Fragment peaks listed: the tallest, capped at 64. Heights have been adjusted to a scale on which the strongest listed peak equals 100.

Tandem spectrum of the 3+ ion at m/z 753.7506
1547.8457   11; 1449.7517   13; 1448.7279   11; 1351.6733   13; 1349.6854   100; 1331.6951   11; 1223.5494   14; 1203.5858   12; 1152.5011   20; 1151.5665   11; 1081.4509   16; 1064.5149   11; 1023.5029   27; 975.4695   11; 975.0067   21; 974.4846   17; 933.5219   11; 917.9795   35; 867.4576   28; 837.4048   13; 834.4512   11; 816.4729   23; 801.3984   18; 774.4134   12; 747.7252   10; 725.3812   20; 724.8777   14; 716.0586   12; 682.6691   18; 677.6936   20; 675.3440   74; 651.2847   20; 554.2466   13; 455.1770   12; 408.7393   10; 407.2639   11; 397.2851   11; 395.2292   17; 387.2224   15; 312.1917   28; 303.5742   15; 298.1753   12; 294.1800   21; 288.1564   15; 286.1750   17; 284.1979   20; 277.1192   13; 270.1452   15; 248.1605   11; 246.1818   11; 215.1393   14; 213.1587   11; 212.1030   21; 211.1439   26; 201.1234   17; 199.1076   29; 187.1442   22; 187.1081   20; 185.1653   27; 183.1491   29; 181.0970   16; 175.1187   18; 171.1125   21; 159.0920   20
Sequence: LPTITSVVVPTGYDWRDIVK
P(correct): 99%
Modified residues: none; Molecular formula: C105H167N25O30; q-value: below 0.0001; From protein: Alanine--glyoxylate aminotransferase (AGXT, A7MBF1); Location: 340-359; Species: Bos taurus; Observed mass: 2258.230 Da
Annotated peaks: 1349.6854 is y11; 675.3440 is y11^2; 917.9795 is y16^2; 199.1076 is int PT; 183.1491 is a2; 312.1917 is b3; 867.4576 is y15^2; 185.1653 is int IV-CO; 211.1439 is b2; 816.4729 is y6; 187.1442 is int TI-CO; 171.1125 is int PT-CO; 294.1800 is b3-H2O; 159.0920 is W immonium; 187.1081 is int SV; 725.3812 is y12^2+i; 284.1979 is a3; 286.1750 is int SVV; 181.0970 is int PT-H2O; 288.1564 is int TSV; 387.2224 is int TSVV; 270.1452 is int TSV-H2O; 215.1393 is int TI; 724.8777 is y12^2; 298.1753 is int VPT; 716.0586 is y19^3; 774.4134 is y13^2; 213.1587 is int IV; 246.1818 is y2; 407.2639 is b4-H2O; 408.7393 is y6^2

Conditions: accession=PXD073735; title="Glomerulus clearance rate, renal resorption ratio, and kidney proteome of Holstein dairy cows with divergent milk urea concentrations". Taxon: Bos taurus. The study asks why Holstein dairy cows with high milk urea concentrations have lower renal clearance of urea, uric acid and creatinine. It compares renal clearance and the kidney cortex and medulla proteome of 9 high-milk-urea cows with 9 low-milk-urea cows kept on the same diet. Sample conditions: strain: German Holstein; material: kidney cortex and medulla; medium: total mixed ration, 15% crude protein. Digestion protease: trypsin. Which instrument? Q Exactive HF.